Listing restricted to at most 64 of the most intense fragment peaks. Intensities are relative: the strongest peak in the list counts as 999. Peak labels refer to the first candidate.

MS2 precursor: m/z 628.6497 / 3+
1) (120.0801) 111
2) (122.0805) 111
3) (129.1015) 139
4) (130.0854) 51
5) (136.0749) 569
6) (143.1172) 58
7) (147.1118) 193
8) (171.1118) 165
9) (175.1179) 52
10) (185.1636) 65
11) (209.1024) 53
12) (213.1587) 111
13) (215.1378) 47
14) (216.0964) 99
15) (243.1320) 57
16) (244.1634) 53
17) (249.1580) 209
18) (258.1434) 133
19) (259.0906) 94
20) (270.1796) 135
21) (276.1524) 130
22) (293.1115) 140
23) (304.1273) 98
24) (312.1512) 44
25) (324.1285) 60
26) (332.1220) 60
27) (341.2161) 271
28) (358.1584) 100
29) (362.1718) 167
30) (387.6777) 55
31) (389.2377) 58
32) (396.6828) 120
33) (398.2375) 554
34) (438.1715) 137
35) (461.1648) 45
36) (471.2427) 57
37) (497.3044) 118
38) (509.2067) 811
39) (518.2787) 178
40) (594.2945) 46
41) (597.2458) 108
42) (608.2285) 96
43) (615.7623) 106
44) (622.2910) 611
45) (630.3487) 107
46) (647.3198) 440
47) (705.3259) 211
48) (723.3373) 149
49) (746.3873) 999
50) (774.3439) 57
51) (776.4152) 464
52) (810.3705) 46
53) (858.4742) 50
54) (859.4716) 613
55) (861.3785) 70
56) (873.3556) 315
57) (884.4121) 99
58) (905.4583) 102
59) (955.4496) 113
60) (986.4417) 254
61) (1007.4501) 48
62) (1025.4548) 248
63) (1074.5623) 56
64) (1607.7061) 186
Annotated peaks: 147.1118 y1 | 276.1524 y2 | 389.2377 y3 | 518.2787 y4 | 647.3198 y5 | 746.3873 y6 | 859.4716 y7 | 1074.5623 y9 | 209.1024 b2 | 324.1285 b3 | 438.1715 b4 | 509.2067 b5 | 622.2910 b6 | 723.3373 b7 | 362.1718 b7^2 | 810.3705 b8 | 1025.4548 b10 | 129.1015 y1-H2O | 130.0854 y1-NH3 | 258.1434 y2-H2O | 705.3259 b7-H2O | 396.6828 b8-H2O^2 | 1007.4501 b10-H2O | 594.2945 a6 | 185.1636 internal LV-CO | 213.1587 internal LV | 215.1378 internal IT | 216.0964 internal SQ | 243.1320 internal EI | 259.0906 internal EE | 341.2161 internal QLV | 358.1584 internal VEE | 471.2427 internal LVEE
Assignment: AHDNAITSSQLVEEIEK (high, 99%)
Formula: C79H130N22O31 | Calculated monoisotopic mass: 1882.9272 Da | Matched intensity: 58% | Bond coverage: 14 of 16 | Order not fixed by the main ion series: A1-H2, S9-Q10

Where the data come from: The sample under study is from Arabidopsis thaliana. Recorded for this sample: strain: Col-0; extract: anti-YFP co-immunoprecipitate. The digesting enzyme was trypsin. MS instrument: Q Exactive. Multiply charged fragments may be listed at their singly charged m/z, since the data were charge-deconvoluted.